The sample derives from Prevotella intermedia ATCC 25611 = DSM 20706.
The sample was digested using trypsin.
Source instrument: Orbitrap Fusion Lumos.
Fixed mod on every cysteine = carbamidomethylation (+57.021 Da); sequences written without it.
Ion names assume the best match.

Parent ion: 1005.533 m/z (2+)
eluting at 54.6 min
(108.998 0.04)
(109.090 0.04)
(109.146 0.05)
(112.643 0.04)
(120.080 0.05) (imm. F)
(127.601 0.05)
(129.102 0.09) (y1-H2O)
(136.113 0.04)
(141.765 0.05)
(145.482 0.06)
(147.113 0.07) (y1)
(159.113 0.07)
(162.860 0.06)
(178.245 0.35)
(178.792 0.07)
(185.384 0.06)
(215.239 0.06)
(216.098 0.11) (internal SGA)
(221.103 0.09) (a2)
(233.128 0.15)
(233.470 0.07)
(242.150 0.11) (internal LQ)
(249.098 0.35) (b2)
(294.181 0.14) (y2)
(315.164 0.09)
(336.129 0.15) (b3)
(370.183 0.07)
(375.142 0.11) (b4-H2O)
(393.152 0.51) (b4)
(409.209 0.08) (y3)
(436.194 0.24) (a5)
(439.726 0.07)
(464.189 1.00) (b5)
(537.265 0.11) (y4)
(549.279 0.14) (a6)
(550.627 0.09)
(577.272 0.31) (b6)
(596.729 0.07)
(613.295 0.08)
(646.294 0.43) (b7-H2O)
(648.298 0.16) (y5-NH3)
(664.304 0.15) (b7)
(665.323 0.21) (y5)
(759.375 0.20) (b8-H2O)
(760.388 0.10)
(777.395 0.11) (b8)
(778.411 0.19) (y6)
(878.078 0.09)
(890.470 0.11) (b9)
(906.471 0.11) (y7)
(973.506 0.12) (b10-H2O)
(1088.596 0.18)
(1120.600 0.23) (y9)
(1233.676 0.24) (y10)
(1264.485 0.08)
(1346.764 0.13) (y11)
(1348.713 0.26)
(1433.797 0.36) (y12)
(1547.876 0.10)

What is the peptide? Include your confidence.
[Gln->pyro-Glu]-QHSGAISLLTLQLQQDFK - 99%

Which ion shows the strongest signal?
The peak at m/z 464.189 is assigned to b5, which represents the first 5 residues (QHSGA), charge 1+.

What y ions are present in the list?
y1, y2, y3, y4, y5, y6, y7, y9, y10, y11 and y12.